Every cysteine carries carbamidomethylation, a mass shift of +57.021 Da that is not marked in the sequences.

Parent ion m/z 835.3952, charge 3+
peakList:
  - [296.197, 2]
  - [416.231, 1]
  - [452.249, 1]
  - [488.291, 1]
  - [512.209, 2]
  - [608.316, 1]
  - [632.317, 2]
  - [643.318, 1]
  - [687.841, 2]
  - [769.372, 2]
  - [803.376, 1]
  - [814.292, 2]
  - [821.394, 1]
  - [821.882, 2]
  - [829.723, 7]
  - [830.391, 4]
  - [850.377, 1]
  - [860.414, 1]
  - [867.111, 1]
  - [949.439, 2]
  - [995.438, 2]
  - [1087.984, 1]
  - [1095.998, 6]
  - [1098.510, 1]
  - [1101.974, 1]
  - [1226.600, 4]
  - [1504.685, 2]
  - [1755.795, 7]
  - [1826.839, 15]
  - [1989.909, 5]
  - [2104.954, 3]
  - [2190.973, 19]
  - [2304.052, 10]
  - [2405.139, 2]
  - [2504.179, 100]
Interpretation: VTLSNYAGGHMFYSRPDSGAAFR 0.90
Modifications: none
Elemental formula: C111H162N32O33S
Intensity explained: 85%
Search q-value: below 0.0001
Protein match: Carboxypeptidase S1 (CCNA_03531, A0A0H3CDB9)
Marked peaks:
ion	m/z
precursor	2504.179
y20	2190.973
y17	1826.839
y21	2304.052
y16	1755.795
precursor-NH3 3+	829.723
y20 2+	1095.998
y18	1989.909
y11	1226.600
b3-H2O	296.197
y18 2+	995.438
y22	2405.139
y13	1504.685
y6	608.316
y14 2+	821.394
y8-NH3	803.376

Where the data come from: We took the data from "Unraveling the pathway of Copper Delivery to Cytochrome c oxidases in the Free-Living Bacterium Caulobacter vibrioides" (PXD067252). The sample was prepared from Caulobacter vibrioides NA1000. The sample: strain: NA1000; material: whole cells. Enzymatic digestion was performed using trypsin. The mass spectrometer was timsTOF Pro.